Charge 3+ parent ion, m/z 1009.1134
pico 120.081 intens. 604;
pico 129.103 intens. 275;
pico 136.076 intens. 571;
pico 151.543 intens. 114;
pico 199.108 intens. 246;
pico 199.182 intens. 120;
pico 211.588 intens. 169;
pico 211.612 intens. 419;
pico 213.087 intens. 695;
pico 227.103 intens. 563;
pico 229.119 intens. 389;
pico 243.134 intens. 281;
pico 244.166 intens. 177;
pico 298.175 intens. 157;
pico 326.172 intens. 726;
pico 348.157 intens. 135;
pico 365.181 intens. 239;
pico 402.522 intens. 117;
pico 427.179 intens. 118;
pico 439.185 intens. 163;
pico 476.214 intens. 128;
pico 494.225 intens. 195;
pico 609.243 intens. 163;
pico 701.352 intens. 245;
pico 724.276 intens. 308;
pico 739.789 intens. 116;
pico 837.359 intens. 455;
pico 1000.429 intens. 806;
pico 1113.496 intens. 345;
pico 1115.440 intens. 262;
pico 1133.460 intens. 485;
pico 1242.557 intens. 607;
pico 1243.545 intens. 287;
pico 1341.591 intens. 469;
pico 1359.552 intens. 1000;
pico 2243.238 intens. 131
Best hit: EGSDDYRYFPEPDLVELYIDDEW[Dioxidation]K
How sure: 40%
Peak annotations: 120.08 -> Imm-F | 129.10 -> y1-H2O | 136.08 -> Imm-Y | 199.11 -> PE-CO internal | 213.09 -> PD internal | 227.10 -> PE internal | 229.12 -> DL internal | 243.13 -> EL internal | 326.17 -> PDL internal | 348.16 -> y2-NH3 | 365.18 -> y2 | 439.19 -> PEPD internal | 476.21 -> y3-H2O | 494.23 -> y3 | 609.24 -> y4 | 724.28 -> y5 | 837.36 -> y6 | 1000.43 -> y7 | 1113.50 -> y8 | 1115.44 -> b9-H2O | 1133.46 -> b9 | 1242.56 -> y9 | 1359.55 -> b11

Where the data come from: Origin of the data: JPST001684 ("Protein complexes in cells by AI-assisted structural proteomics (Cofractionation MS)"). Sample origin: Bacillus subtilis subsp. subtilis str. 168. The study maps protein–protein interactions in Bacillus subtilis by combining in-cell crosslinking MS, co-fractionation MS and AlphaFold-Multimer structure prediction. In this co-fractionation dataset, lysates of cells crosslinked in vivo with DSSO and of untreated cells (three replicates each) were separated by size exclusion chromatography and fractions analysed by label-free LC-MS/MS to compare co-elution profiles. Experimental condition: strain: 168. The peptides come from proteins digested with trypsin. Run on Q Exactive.